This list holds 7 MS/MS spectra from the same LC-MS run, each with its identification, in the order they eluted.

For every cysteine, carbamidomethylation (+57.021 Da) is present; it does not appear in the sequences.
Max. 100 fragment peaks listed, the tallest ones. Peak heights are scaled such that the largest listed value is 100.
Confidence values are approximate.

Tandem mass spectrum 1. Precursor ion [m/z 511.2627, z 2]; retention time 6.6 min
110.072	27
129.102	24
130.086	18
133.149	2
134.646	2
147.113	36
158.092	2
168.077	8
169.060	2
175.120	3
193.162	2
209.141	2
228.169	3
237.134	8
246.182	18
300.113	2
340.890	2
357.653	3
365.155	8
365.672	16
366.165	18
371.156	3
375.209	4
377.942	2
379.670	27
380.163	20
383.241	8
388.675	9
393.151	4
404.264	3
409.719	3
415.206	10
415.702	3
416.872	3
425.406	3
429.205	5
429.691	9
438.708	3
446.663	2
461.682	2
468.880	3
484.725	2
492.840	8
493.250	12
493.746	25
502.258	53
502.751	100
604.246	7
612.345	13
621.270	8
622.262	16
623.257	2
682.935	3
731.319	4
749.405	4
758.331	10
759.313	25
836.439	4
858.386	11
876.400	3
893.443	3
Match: QGSHTQHVK 0.99
Fragment assignments:
m/z 147.113: y1 +K
m/z 246.182: y2 +V
m/z 383.241: y3 +H
m/z 612.345: y5 +TQ
m/z 749.405: y6 +H
m/z 375.209: y6++
m/z 836.439: y7 +S
m/z 388.675: b7++
m/z 129.102: y1-H2O
m/z 130.086: y1-NH3
m/z 228.169: y2-H2O
m/z 409.719: y7-H2O++
m/z 168.077: b2-H2O
m/z 169.060: b2-NH3
m/z 393.151: b4-NH3
m/z 621.270: b6-H2O
m/z 622.262: b6-NH3
m/z 758.331: b7-H2O
m/z 759.313: b7-NH3
m/z 379.670: b7-H2O++
m/z 380.163: b7-NH3++
m/z 858.386: b8-NH3
m/z 429.205: b8-H2O++
m/z 429.691: b8-NH3++
m/z 158.092: a2
m/z 502.258: prec-H2O++
m/z 502.751: prec-NH3++
m/z 209.141: internal-HV-CO
m/z 237.134: internal-HV
m/z 110.072: H immonium

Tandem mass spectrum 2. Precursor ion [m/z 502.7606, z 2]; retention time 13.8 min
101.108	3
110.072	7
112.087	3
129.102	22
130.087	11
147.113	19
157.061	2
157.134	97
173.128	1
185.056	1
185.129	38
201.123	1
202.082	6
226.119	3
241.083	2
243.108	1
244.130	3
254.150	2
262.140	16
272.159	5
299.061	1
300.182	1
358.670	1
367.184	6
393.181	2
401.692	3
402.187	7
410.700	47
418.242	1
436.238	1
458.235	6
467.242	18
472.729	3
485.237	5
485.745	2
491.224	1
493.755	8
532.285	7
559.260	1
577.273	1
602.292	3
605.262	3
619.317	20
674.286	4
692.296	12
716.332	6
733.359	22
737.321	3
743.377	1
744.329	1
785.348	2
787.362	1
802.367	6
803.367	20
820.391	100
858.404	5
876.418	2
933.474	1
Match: ALSNSNRDK 0.99
Fragment assignments:
m/z 147.113: y1 +K
m/z 262.140: y2 +D
m/z 418.242: y3 +R
m/z 532.285: y4 +N
m/z 619.317: y5 +S
m/z 733.359: y6 +N
m/z 367.184: y6++
m/z 820.391: y7 +S
m/z 410.700: y7++
m/z 933.474: y8 +L
m/z 467.242: y8++
m/z 185.129: b2 +AL
m/z 272.159: b3 +S
m/z 743.377: b7
m/z 858.404: b8 +D
m/z 129.102: y1-H2O
m/z 130.087: y1-NH3
m/z 244.130: y2-H2O
m/z 602.292: y5-NH3
m/z 716.332: y6-NH3
m/z 358.670: y6-NH3++
m/z 803.367: y7-NH3
m/z 401.692: y7-H2O++
m/z 402.187: y7-NH3++
m/z 458.235: y8-H2O++
m/z 254.150: b3-H2O
m/z 157.134: a2
m/z 493.755: prec-H2O++
m/z 173.128: internal-LS-CO
m/z 201.123: internal-LS
m/z 202.082: internal-SN
m/z 101.108: K immonium
m/z 112.087: R-NH3 immonium

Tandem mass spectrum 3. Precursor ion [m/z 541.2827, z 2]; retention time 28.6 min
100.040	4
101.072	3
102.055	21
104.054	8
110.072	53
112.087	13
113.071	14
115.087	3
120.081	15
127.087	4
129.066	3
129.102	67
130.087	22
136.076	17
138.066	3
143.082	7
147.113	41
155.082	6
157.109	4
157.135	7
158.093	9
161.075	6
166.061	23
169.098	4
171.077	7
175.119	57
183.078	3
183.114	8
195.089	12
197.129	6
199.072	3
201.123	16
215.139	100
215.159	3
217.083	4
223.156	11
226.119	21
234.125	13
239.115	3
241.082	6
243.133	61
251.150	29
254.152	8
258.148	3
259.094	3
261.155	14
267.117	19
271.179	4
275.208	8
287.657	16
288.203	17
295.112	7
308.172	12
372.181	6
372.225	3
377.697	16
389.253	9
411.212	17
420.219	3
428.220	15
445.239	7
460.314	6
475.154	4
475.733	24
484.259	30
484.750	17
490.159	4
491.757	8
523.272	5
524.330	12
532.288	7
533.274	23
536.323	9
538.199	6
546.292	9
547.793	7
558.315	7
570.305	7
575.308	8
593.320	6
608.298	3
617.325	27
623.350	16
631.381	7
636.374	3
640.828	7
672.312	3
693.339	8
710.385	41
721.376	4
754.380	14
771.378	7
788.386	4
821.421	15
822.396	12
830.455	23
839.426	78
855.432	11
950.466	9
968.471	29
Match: LEESSFNKK 0.99
Fragment assignments:
m/z 147.113: y1 +K
m/z 275.208: y2 +K
m/z 389.253: y3 +N
m/z 536.323: y4 +F
m/z 623.350: y5 +S
m/z 710.385: y6 +S
m/z 839.426: y7 +E
m/z 420.219: y7++
m/z 968.471: y8 +E
m/z 243.133: b2 +LE
m/z 372.181: b3 +E
m/z 129.102: y1-H2O
m/z 130.087: y1-NH3
m/z 372.225: y3-NH3
m/z 821.421: y7-H2O
m/z 822.396: y7-NH3
m/z 411.212: y7-H2O++
m/z 950.466: y8-H2O
m/z 475.733: y8-H2O++
m/z 215.139: a2
m/z 102.055: E immonium
m/z 120.081: F immonium

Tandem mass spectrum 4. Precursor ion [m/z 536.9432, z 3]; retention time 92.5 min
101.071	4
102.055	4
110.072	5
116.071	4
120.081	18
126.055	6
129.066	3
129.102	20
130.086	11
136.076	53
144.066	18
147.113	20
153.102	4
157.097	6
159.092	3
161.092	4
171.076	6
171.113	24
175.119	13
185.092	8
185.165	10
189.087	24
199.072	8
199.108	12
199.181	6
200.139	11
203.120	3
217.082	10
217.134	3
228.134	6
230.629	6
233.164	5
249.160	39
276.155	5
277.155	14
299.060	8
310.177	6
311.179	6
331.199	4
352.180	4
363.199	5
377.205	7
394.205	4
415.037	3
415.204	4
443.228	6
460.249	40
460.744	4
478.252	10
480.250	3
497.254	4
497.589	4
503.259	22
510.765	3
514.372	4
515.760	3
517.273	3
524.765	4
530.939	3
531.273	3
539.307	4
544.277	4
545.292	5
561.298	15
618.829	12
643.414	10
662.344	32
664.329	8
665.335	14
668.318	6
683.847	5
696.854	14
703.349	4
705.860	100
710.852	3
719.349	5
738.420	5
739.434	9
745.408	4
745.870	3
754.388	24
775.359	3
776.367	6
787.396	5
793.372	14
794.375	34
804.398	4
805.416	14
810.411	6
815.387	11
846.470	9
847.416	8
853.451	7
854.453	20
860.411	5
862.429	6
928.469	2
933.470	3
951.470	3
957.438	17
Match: TPSSFRQPFTPTSR 0.99
Fragment assignments:
m/z 175.119: y1 +R
m/z 363.199: y3 +TS
m/z 460.249: y4 +P
m/z 230.629: y4++
m/z 561.298: y5 +T
m/z 805.416: y7 +PF
m/z 933.470: y8 +Q
m/z 545.292: y9++ +R
m/z 618.829: y10++ +F
m/z 662.344: y11++ +S
m/z 705.860: y12++ +S
m/z 754.388: y13++ +P
m/z 503.259: y13+++
m/z 199.108: b2 +TP
m/z 804.398: b7
m/z 524.765: b9++ +PF
m/z 443.228: y4-NH3
m/z 544.277: y5-NH3
m/z 394.205: y7-H2O++
m/z 696.854: y12-H2O++
m/z 745.870: y13-NH3++
m/z 515.760: b9-H2O++
m/z 665.335: b12-H2O++
m/z 171.113: a2
m/z 530.939: prec-H2O+++
m/z 531.273: prec-NH3+++
m/z 703.349: internal-PSSFRQ
m/z 101.071: Q immonium
m/z 120.081: F immonium

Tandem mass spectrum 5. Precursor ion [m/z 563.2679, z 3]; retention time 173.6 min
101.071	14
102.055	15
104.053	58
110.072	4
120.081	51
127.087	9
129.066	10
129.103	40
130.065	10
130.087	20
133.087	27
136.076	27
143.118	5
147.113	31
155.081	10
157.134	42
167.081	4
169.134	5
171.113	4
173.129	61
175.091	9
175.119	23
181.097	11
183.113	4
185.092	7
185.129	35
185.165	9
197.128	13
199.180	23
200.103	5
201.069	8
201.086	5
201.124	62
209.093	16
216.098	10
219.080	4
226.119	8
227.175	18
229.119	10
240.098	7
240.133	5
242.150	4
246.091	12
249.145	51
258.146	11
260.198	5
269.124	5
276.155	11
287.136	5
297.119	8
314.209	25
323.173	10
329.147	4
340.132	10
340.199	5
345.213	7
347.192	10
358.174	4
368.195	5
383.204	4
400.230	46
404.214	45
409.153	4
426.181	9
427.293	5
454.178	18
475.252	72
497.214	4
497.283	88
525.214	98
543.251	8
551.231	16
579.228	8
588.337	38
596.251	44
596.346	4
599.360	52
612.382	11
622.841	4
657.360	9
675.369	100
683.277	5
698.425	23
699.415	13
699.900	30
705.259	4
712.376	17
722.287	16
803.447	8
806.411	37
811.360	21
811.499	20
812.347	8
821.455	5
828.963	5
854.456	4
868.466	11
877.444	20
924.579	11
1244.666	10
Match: (-17.03)-QPMNAASGAAMSLAGAEK 0.99
Fragment assignments:
m/z 147.113: y1 +K
m/z 276.155: y2 +E
m/z 347.192: y3 +A
m/z 404.214: y4 +G
m/z 475.252: y5 +A
m/z 588.337: y6 +L
m/z 675.369: y7 +S
m/z 806.411: y8 +M
m/z 877.444: y9 +A
m/z 209.093: b2 +(-17.03)-QP
m/z 340.132: b3 +M
m/z 454.178: b4 +N
m/z 525.214: b5 +A
m/z 596.251: b6 +A
m/z 683.277: b7 +S
m/z 129.103: y1-H2O
m/z 130.087: y1-NH3
m/z 258.146: y2-H2O
m/z 657.360: y7-H2O
m/z 579.228: b6-NH3
m/z 722.287: b8-H2O
m/z 181.097: a2
m/z 426.181: a4
m/z 200.103: internal-GAA
m/z 216.098: internal-ASG
m/z 242.150: internal-LAG
m/z 287.136: internal-AASG
m/z 329.147: internal-AGAE
m/z 101.071: Q immonium
m/z 102.055: E immonium
m/z 104.053: M immonium

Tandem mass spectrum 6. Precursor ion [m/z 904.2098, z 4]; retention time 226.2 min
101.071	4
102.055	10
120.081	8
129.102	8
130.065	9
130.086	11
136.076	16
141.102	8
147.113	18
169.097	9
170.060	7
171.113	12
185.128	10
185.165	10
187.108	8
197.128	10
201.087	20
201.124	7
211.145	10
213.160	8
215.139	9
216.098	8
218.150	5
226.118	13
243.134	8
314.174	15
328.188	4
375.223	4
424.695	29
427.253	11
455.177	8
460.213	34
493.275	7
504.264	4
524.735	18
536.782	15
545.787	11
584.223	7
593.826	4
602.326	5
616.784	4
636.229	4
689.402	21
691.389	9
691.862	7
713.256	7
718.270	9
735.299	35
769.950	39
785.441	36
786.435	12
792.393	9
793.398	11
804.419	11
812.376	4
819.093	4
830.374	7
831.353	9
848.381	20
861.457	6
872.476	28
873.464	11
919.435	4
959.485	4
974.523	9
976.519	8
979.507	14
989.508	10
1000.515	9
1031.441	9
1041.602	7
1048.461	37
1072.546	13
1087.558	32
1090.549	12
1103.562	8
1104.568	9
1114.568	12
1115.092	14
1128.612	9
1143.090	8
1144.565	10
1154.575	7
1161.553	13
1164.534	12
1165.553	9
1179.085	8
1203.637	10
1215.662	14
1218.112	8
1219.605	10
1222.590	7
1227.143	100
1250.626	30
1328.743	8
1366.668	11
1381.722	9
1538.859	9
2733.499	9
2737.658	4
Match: NM(+15.99)DTSAVLAEIPAGPGREPVQTLYSQSPALELDK 0.99
Fragment assignments:
m/z 147.113: y1 +K
m/z 375.223: y3 +LD
m/z 504.264: y4 +E
m/z 785.441: y7 +PAL
m/z 872.476: y8 +S
m/z 1000.515: y9 +Q
m/z 1087.558: y10 +S
m/z 1250.626: y11 +Y
m/z 959.485: y17++
m/z 1114.568: y20++ +PGR
m/z 1143.090: y21++ +G
m/z 1227.143: y23++ +PA
m/z 636.229: b6
m/z 735.299: b7 +V
m/z 848.381: b8 +L
m/z 919.435: b9 +A
m/z 1048.461: b10 +E
m/z 1161.553: b11 +I
m/z 129.102: y1-H2O
m/z 130.086: y1-NH3
m/z 1218.112: y23-H2O++
m/z 718.270: b7-NH3
m/z 830.374: b8-H2O
m/z 831.353: b8-NH3
m/z 1031.441: b10-NH3
m/z 226.118: internal-PAG
m/z 427.253: internal-LAEI
m/z 101.071: Q immonium
m/z 102.055: E immonium
m/z 136.076: Y immonium

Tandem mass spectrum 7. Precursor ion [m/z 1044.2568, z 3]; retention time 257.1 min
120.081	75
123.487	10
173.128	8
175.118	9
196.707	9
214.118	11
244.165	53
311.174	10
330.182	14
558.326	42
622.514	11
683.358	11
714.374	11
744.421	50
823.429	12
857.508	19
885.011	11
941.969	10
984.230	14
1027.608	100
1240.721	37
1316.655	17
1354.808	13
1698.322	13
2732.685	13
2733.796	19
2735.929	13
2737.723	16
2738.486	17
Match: IEGLTAEFVNLEFLSLINVGLISVSNLPK isolated at M+1 0.90
Fragment assignments:
m/z 244.165: y2 +PK
m/z 558.326: y5 +SNL
m/z 744.421: y7 +SV
m/z 857.508: y8 +I
m/z 1027.608: y10 +GL
m/z 1240.721: y12 +NV
m/z 714.374: b7
m/z 1316.655: b12
m/z 214.118: internal-VN
m/z 120.081: F immonium

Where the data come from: Organism of origin: Homo sapiens. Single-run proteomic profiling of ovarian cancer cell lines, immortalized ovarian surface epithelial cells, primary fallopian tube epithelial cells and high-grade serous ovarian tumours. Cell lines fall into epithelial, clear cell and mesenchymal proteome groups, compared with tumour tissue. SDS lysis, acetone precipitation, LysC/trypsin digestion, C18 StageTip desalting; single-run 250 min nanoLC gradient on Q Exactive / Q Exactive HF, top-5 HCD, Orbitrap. Recorded for this sample: material: cell line; strain: OVISE. Digestion: trypsin. Fragment ions were generated by HCD.